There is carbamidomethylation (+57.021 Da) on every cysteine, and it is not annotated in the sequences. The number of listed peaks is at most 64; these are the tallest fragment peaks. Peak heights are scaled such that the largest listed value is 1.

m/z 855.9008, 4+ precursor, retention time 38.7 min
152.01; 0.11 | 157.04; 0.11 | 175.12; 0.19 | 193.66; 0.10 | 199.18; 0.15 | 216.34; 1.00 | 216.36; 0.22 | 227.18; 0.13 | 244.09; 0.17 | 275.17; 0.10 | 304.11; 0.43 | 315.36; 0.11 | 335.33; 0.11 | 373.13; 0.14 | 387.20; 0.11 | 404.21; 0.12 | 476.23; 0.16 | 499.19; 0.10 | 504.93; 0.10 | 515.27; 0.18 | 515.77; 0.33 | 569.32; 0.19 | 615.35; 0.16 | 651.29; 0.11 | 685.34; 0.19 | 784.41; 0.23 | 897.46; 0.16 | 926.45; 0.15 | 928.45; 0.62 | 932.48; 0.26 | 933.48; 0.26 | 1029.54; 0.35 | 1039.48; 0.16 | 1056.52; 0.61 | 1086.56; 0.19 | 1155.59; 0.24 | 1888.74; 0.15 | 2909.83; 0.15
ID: RDWVQHEVGLEDETQEDQAVQGSSQSGHLR [probable, 90%]
Mass error: +0.4 ppm | Share of listed intensity explained: 34% | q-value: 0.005 | Species: Bos taurus | Observed mass: 3419.574 Da | Residues whose order the peaks leave open: R1-Q5, H6-E7, V8-E16, D17-A19, G22-S23, S24-Q25, S26-L29
Labelled peaks: {"y1": 175.12, "int(QED)": 373.13, "b7^2": 476.23, "y5": 569.32, "b16^3": 651.29, "b5": 685.34, "y7": 784.41, "y9": 928.45, "y10-NH3": 1039.48, "y10": 1056.52, "y11": 1155.59}

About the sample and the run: The material is from Bos taurus. The sample: material: anterior pituitary; treatment: high plane of nutrition; time: 21 weeks of age. The peptides result from digestion with trypsin. The measurements used Q Exactive HF as the mass spectrometer and HCD for fragmentation.